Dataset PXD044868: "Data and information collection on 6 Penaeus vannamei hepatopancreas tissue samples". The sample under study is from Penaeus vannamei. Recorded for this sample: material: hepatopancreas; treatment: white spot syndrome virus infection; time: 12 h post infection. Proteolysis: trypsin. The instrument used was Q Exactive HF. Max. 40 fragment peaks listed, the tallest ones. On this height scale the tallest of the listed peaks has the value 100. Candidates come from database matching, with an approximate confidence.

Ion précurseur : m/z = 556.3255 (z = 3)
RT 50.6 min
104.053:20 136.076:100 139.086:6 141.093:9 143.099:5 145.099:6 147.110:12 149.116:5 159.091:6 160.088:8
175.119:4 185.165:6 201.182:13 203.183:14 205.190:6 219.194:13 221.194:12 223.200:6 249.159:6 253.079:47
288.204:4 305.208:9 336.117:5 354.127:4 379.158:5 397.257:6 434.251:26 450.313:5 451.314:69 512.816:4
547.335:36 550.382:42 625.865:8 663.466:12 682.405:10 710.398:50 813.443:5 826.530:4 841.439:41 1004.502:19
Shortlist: {"[iTRAQ8plex]-EIYMYLVK[iTRAQ8plex]": "99%"}
Modified residues: an iTRAQ 8-plex tag on the N-terminus and an iTRAQ 8-plex tag on K8
Molecular formula: C65[13C]14H127N15[15N]2O19S
Calculated mass: 1665.9625 Da
Explained intensity: 65%
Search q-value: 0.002
Source protein: Lectin A isoform 1 (C7M84_010519, A0A3R7M3U8)
Residues: 55-62
Organism: Penaeus vannamei
Observed mass: 1665.955 Da
Stretches of unproven order: none
Peak annotations: {"imm. M": 104.053, "imm. Y": 136.076, "b1": 434.251, "y1": 451.314, "b2": 547.335, "y2": 550.382, "y3": 663.466, "a3": 682.405, "b3": 710.398, "a4": 813.443, "y4": 826.530, "b4": 841.439, "b5": 1004.502}